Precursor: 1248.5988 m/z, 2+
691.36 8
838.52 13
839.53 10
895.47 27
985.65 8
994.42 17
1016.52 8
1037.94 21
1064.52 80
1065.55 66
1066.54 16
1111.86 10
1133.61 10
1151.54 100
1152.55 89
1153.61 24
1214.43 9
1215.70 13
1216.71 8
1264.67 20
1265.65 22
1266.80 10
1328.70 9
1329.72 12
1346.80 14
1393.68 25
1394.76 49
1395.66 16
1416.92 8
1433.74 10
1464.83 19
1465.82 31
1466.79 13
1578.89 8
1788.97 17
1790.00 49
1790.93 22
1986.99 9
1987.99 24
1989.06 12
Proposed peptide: QFFSPTPNLAEISPESTSETSAR
Match confidence: fairly high, 90%
Competing matches: -
Molecular formula: C108H166N28O40
Calculated mass: 2495.1816 Da
Precursor mass error: +0.6 ppm
Taxon: Mesomycoplasma hyopneumoniae
Assignments:
b6-17	691.36
y8	838.52
y10	1064.52
y10 iso1	1065.55
y11-18	1133.61
y11	1151.54
y11 iso1	1152.55
b11-17	1215.70
b11-17 iso1	1216.71
y12	1264.67
b12-17	1328.70
y13	1393.68
y14	1464.83
y17	1788.97
y19	1986.99

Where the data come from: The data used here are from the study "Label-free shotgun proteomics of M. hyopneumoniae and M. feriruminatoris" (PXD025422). The study's record names Mesomycoplasma hyopneumoniae 232 and Mycoplasma feriruminatoris. Washed cell pellets lysed in urea or SDS (FASP) buffer, reduced, alkylated, digested with Lys-C then trypsin, C18 desalted; nanoLC C18 120 min gradient on LTQ-Orbitrap Velos Pro, positive DDA top-20 CID. The sample: strain: 232; material: cells; medium: Hayflick medium without glucose with 0.5% sodium pyruvate; time: 48 h growth. Proteolysis: trypsin. Fragmentation by CID; spectra measured on LTQ Orbitrap Velos. Expect fragment mass errors of up to 0.5 m/z.